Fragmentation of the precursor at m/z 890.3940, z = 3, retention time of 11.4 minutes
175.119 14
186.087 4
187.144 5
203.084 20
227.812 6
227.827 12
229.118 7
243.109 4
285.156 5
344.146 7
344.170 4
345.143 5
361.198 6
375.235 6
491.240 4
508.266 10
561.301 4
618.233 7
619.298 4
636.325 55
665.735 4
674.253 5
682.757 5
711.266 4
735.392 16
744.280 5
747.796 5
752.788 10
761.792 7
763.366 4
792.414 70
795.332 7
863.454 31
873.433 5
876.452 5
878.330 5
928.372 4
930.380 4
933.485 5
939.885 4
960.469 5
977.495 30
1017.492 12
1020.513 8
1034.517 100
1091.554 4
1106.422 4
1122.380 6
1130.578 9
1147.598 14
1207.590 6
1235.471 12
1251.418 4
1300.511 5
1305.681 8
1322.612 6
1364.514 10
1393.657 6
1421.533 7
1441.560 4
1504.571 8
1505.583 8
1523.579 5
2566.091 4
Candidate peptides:
- LDDM[Oxidation]SYHNNEEGTLGNAGVGAFWR (98%)
Formula: C114H165N33O40S
Calculated monoisotopic mass: 2668.1612 Da
Precursor error: -0.4 ppm
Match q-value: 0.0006
Observed mass: 2668.160 Da
Stretches of unproven order: L1-D2, M4-H7, G20-A21
Fragment annotation: y1 (175.12) | y2 (361.20) | y3 (508.27) | y5 (636.33) | y6 (735.39) | y7 (792.41) | y8 (863.45) | y9 (977.50) | y10 (1034.52) | y11 (1147.60) | y13 (1305.68) | b2 (229.12) | b3 (344.15) | b7 (878.33) | b9 (1106.42) | b10 (1235.47) | b10(2+) (618.23) | b11 (1364.51) | b11(2+) (682.76) | b12 (1421.53) | b12(2+) (711.27) | b13(2+) (761.79) | y2-NH3 (344.17) | y3-NH3 (491.24) | y5-NH3 (619.30) | y9-NH3 (960.47) | y10-NH3 (1017.49) | y11-NH3 (1130.58) | b11-CH4SO (1300.51) | b11-NH3(2+) (674.25) | b13-H2O (1504.57) | b13-H2O(2+) (752.79) | b17-H2O(2+) (930.38) | internal NA (186.09) | internal GNA (243.11) | internal LGN (285.16) | b13-H2O iso1 (1505.58)
Likely also present: INSAADDASGMAIADSLR [z=2] - y3 (375.24) | y5 (561.30) | y9 (933.49) | y10 (1020.51) | y11 (1091.55)

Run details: The protease here was trypsin. Instrument of acquisition: Orbitrap Exploris 240.